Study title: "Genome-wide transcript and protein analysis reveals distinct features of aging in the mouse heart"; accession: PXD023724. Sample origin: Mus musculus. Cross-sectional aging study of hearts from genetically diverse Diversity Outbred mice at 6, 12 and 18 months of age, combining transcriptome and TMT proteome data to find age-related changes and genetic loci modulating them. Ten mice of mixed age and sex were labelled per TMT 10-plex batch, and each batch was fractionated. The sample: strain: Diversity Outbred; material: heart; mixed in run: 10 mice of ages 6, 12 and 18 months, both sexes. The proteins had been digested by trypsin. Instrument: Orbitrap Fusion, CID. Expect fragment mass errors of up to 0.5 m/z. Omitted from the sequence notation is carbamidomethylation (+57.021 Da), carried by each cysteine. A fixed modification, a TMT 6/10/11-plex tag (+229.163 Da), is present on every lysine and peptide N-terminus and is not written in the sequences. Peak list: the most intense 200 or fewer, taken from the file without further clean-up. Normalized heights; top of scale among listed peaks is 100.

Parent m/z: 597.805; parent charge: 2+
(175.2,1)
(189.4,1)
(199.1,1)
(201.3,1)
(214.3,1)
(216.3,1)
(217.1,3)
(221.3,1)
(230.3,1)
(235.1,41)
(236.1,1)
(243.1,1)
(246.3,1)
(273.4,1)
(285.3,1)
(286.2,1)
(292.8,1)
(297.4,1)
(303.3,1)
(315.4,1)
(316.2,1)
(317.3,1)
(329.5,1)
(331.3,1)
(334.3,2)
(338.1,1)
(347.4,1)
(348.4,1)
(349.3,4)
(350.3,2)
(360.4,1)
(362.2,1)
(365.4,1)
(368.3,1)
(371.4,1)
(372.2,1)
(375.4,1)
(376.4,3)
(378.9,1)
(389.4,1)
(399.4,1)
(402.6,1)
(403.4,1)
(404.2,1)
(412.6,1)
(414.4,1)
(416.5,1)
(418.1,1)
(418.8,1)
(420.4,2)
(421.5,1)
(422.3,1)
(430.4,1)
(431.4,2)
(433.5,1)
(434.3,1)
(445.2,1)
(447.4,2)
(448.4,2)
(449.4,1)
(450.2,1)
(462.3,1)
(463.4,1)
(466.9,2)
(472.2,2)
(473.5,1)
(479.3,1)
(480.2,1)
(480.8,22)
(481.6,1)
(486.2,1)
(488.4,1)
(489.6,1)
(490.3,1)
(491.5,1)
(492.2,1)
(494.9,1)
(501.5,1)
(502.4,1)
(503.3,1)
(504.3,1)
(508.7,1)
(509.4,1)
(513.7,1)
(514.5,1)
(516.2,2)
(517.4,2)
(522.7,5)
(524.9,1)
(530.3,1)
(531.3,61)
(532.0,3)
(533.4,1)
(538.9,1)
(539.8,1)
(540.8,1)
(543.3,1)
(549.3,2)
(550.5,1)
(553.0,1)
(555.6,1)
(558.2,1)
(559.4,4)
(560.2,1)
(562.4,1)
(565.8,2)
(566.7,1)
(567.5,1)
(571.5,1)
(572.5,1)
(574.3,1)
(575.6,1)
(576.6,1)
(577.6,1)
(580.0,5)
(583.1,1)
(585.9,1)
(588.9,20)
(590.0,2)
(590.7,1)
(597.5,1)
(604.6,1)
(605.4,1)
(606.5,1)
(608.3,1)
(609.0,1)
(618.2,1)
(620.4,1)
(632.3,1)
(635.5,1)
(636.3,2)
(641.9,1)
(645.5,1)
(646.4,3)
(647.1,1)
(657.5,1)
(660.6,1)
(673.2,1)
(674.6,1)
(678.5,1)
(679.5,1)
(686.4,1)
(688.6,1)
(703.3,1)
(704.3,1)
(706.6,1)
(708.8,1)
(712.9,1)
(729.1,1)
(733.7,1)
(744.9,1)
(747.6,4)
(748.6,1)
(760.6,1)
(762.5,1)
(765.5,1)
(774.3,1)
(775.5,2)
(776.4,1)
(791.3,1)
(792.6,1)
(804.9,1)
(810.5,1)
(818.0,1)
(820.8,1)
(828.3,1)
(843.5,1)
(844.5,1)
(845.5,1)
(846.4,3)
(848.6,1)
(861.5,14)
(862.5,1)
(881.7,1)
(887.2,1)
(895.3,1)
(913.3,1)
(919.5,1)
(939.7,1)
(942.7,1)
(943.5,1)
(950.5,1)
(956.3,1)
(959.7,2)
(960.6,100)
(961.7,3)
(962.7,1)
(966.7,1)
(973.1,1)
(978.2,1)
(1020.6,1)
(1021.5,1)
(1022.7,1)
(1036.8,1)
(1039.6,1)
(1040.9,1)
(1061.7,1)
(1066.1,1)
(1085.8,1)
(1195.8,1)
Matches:
* SLESTNVTD (prob. 99%)
Modifications: only the fixed ones
Intensity explained: 66%
Bond coverage: 5 of 8
Source protein: Cysteine and glycine-rich protein 3 (Csrp3, P50462)
Location: 153-161
Protein's organism: Mus musculus
Precursor neutral mass: 1193.595 Da
Peak assignments:
217.1 → y2-H2O
235.1 → y2
334.3 → y3
531.3 → a3
559.4 → b3
560.2 → b3 iso1
588.9 → p-H2O 2+
636.3 → y6
646.4 → b4
747.6 → b5
748.6 → b5 iso1
861.5 → b6
862.5 → b6 iso1
960.6 → b7
961.7 → b7 iso1